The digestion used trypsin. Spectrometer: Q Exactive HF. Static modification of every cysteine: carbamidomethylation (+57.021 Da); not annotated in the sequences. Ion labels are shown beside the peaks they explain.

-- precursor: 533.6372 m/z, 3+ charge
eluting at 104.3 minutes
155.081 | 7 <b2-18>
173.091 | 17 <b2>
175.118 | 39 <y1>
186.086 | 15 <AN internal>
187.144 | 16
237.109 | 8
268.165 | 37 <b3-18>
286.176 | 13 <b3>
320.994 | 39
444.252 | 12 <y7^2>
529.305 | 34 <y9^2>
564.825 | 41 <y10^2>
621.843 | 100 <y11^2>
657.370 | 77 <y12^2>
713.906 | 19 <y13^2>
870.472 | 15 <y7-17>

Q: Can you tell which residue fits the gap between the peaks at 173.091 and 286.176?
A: Gap of 113.085 observed, consistent with residue mass 113.084 for leucine or isoleucine (L/I).

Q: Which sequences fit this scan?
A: ATLANAGISQIRVER [0.99]

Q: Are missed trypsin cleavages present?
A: The enzyme failed to cut after R12, giving a count of 1.

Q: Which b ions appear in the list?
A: b2 and b3.

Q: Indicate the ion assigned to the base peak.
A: At m/z 621.843 the ion is y11^2, which denotes the last 11 residues (NAGISQIRVER), charge 2+.